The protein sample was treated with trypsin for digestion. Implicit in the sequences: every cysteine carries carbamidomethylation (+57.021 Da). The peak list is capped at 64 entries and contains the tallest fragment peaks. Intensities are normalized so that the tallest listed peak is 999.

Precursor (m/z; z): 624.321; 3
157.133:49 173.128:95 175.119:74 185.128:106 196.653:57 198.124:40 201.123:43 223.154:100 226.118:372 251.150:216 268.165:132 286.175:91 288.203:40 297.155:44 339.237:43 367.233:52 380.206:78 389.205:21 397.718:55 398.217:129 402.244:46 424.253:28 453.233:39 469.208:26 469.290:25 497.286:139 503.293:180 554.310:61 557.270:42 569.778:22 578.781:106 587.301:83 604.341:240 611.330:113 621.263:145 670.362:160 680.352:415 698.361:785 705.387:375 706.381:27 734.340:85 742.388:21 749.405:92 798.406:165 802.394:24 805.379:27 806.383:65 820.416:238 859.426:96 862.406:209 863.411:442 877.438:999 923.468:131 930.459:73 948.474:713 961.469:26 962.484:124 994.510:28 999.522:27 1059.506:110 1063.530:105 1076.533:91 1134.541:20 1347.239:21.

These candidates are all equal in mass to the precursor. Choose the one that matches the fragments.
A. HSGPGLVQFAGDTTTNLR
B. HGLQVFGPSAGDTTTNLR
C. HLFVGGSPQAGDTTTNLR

HLFVGGSPQAGDTTTNLR, option C. For the b and y ions, the match counts are 11 for A, 11 for B and 19 for C.

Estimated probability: 99%
Explained peaks: y(1) at 175.119, internal-PQ-CO at 198.124, a(2) at 223.154, internal-PQ at 226.118, b(2) at 251.150, y(2) at 288.203, internal-PQA at 297.155, b(3)-H2O at 380.206, b(8)-H2O^2 at 389.205, b(3) at 398.217, y(3) at 402.244, b(9)-H2O^2 at 453.233, a(4) at 469.290, b(4) at 497.286, y(4) at 503.293, b(5) at 554.310, y(11)-NH3^2 at 578.781, y(11)^2 at 587.301, y(5) at 604.341, b(6) at 611.330, a(7) at 670.362, b(7)-H2O at 680.352, b(7) at 698.361, y(6) at 705.387, y(7) at 820.416, y(8)-H2O at 859.426, y(8) at 877.438, b(9) at 923.468, y(9)-H2O at 930.459, y(9) at 948.474, b(10) at 994.510, y(10)-NH3 at 1059.506, y(10) at 1076.533